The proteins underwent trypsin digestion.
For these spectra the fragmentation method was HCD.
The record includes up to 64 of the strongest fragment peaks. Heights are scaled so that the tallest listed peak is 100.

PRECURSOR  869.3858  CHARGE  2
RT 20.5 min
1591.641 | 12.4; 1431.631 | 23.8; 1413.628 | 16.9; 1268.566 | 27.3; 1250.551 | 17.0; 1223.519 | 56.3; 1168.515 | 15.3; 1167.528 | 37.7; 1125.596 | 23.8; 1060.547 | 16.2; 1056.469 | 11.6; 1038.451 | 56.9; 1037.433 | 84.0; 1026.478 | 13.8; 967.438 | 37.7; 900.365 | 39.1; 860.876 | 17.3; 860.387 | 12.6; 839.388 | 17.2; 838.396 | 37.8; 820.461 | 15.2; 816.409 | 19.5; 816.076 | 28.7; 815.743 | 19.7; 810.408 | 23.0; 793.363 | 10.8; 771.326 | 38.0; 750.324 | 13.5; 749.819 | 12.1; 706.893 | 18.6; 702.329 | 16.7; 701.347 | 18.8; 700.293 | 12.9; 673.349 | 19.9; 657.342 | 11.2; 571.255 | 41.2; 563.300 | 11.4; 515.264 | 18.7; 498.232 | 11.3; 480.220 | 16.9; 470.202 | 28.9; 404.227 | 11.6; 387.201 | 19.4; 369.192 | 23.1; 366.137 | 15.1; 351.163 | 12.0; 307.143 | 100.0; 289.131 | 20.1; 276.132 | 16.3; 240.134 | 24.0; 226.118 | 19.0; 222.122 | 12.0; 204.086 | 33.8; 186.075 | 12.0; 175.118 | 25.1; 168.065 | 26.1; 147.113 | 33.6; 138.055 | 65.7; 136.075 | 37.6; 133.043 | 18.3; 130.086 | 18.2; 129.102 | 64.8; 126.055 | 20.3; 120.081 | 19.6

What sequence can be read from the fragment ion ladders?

The precursor's neutral mass is 1736.757 Da, given m/z 869.3858 and charge 2+.

y ladder, read from the C-terminal end, beginning with water plus a proton (19.018):
y1 147.113: +128.095 = K
y2 307.143: +160.030 = C(+57.02)
y3 470.202: +163.059 = Y
y4 571.255: +101.053 = T
y5 700.293: +129.038 = E
y6 771.326: +71.033 = A
y7 900.365: +129.039 = E
y8 1037.433: +137.068 = H
y9 1223.519: +186.086 = W
The gap from the last y ion to the whole peptide (MH+) is 514.25, which corresponds to a stretch that the mass alone does not identify

b ladder, starting at 1.007 for a proton, read from the N-terminus:
b(n) 240.134: +239.127 = a stretch that the mass alone does not identify
b(n) 387.201: +147.067 = F
b(n) 515.264: +128.063 = Q
b(n) 701.347: +186.083 = W
b(n) 838.396: +137.049 = H
b(n) 967.438: +129.042 = E
b(n) 1167.528: +200.090 = perhaps A + E (order unknown)
b(n) 1268.566: +101.038 = T
b(n) 1431.631: +163.065 = Y
Step from the final b ion to the whole peptide (MH+ - H2O): 288.12 = perhaps C(+57.02) + K (order unknown)

From these steps alone: [gap 239.127]FQWHEAETYC[Carbamidomethyl]K.

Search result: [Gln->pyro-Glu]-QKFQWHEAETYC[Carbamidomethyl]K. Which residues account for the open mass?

The gap of 239.127 is [Gln->pyro-Glu]-QK, calculated 239.127.
Whole peptide: calculated 1736.762 Da, measured 1736.757.

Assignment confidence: 0.99
Fragment ions: 307.143 [y2], 1037.433 [y8], 129.102 [y1-H2O], 1223.519 [y9], 571.255 [y4], 900.365 [y7], 771.326 [y6], 838.396 [b6], 1167.528 [b9], 967.438 [b7], 136.075 [immonium Y], 147.113 [y1], 470.202 [y3], 1268.566 [b10], 240.134 [b2], 1431.631 [b11], 369.192 [b3-H2O], 810.408 [a6], 289.131 [y2-H2O], 673.349 [a5], 120.081 [immonium F], 387.201 [b3], 701.347 [b5], 515.264 [b4], 133.043 [immonium C(cam)], 130.086 [y1-NH3], 860.876 [prec-NH3 2+], 1250.551 [b10-H2O], 1413.628 [b11-H2O], 276.132 [internal FQ], 750.324 [y11 2+ M+1], 700.293 [y5], 860.387 [prec-H2O 2+], 1591.641 [b12], 749.819 [y11 2+], 222.122 [b2-H2O], 404.227 [internal KFQ], 498.232 [b4-NH3]